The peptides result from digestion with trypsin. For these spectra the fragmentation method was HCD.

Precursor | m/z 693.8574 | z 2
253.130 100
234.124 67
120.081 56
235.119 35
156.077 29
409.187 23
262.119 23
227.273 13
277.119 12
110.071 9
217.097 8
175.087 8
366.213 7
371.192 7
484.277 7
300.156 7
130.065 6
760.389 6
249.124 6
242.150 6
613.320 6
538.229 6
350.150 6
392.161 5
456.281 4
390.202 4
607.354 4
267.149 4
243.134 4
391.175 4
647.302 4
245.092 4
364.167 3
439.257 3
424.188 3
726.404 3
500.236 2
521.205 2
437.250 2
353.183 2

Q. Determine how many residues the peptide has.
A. Its length is 12 residues.

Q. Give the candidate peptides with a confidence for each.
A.
#1 NFFELEGIAIPH (99%)

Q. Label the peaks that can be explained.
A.
mz,ion
110.071,imm(H)
120.081,imm(F)
156.077,y1
234.124,a2
235.119,y2-H2O
242.150,internal GIA
243.134,internal EL
245.092,b2-NH3
249.124,internal FE-CO
253.130,y2
262.119,b2
277.119,internal FE
300.156,internal LEG
366.213,y3
371.192,internal EGIA
390.202,internal FEL
391.175,b3-H2O
392.161,b3-NH3
409.187,b3
424.188,internal FFE
437.250,y4
521.205,b4-NH3
538.229,b4
607.354,y6

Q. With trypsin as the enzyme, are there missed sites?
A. Zero missed sites.

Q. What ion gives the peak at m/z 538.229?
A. Identity of m/z 538.229: b4 - the first 4 residues (NFFE), charge 1+.

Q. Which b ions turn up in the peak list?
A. b2, b3 and b4.